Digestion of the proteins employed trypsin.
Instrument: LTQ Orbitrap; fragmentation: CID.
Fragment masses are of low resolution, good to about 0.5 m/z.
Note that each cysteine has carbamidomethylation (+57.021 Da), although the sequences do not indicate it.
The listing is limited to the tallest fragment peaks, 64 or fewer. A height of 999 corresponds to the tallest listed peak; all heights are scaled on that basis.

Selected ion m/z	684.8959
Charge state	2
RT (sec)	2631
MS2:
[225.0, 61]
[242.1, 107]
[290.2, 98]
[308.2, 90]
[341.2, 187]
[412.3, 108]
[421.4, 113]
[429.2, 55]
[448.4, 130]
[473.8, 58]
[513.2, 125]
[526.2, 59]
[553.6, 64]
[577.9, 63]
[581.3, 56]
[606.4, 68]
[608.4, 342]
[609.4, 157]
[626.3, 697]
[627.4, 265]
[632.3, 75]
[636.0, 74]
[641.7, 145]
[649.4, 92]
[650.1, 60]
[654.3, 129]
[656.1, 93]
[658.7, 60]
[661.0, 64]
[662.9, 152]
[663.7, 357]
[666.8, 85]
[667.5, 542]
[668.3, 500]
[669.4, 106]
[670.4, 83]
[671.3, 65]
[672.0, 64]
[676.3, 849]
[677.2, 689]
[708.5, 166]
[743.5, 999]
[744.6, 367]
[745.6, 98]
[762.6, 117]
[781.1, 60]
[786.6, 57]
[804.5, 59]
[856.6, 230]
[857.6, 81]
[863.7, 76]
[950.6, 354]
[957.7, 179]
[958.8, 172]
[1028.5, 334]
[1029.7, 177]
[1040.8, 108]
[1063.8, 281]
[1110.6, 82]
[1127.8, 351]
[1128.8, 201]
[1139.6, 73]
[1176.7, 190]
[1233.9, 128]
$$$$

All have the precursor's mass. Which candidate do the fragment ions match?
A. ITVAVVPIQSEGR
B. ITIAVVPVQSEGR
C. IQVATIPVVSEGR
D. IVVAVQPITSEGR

It's C: IQVATIPVVSEGR. Ion types: b and y; matched: 3 for A, 2 for B, 12 for C and 1 for D.

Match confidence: 0.99
Peak assignments: y4 (448.4); y7 +PVV (743.5); y8 +I (856.6); y9 +T (957.7); y10 +A (1028.5); y11 +V (1127.8); b3 +IQV (341.2); b4 +A (412.3); b6 +TI (626.3); y11-NH3 (1110.6); b8-H2O (804.5); b12-H2O (1176.7); precursor-H2O²⁺ (676.3); b6 iso1 (627.4); y7 iso1 (744.6); y8 iso1 (857.6); y10 iso1 (1029.7); y11 iso1 (1128.8)